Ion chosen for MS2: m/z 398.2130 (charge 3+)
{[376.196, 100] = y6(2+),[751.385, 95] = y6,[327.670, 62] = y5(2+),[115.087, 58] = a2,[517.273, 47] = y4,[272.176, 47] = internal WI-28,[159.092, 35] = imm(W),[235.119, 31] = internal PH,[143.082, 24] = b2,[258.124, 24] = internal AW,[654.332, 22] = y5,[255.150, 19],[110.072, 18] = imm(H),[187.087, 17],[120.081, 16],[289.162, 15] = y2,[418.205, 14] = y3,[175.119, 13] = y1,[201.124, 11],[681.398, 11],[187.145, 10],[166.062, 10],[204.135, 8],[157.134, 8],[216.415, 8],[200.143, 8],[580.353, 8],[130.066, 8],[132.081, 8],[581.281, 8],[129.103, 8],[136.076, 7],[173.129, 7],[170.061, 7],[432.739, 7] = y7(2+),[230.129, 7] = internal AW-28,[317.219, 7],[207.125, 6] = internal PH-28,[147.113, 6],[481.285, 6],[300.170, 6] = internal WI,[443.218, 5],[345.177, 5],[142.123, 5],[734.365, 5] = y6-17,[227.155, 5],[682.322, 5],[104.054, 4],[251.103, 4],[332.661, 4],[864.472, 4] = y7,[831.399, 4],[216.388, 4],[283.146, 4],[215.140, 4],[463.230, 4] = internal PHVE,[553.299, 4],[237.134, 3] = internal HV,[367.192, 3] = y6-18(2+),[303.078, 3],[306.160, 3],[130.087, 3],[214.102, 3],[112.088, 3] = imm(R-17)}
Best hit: AAWIPHVENR (prob. 99%)
Bonds covered: 8 of 9
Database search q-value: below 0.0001
Species: Homo sapiens
Order taken from the database: none

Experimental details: This sample is of Homo sapiens origin. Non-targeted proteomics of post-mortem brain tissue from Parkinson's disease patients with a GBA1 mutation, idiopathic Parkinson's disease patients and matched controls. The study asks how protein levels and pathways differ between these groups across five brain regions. Experimental condition: material: brain tissue; clinical group: idiopathic Parkinson's disease. The proteins underwent trypsin digestion. Mass spectrometer Q Exactive HF, fragmentation HCD.